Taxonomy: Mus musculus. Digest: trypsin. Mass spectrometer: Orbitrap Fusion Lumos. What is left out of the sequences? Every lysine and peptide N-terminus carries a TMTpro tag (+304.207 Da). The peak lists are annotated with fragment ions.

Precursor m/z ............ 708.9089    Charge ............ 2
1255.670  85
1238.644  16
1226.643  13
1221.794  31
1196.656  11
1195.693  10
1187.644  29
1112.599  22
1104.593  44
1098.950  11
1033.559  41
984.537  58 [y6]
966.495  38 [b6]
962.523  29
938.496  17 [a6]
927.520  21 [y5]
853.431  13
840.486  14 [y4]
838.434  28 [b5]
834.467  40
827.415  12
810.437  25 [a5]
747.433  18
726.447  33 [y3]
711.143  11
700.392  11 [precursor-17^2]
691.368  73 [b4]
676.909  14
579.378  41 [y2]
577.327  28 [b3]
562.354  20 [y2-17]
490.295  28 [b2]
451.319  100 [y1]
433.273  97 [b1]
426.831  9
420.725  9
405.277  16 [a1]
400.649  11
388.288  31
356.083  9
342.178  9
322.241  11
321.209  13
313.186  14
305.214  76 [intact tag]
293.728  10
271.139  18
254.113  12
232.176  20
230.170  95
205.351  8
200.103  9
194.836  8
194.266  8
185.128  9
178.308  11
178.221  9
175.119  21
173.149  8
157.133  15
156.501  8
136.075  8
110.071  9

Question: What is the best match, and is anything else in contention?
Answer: {"QGSNFQK": "high, 99%"}

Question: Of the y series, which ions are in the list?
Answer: y1, y2, y3, y4, y5 and y6.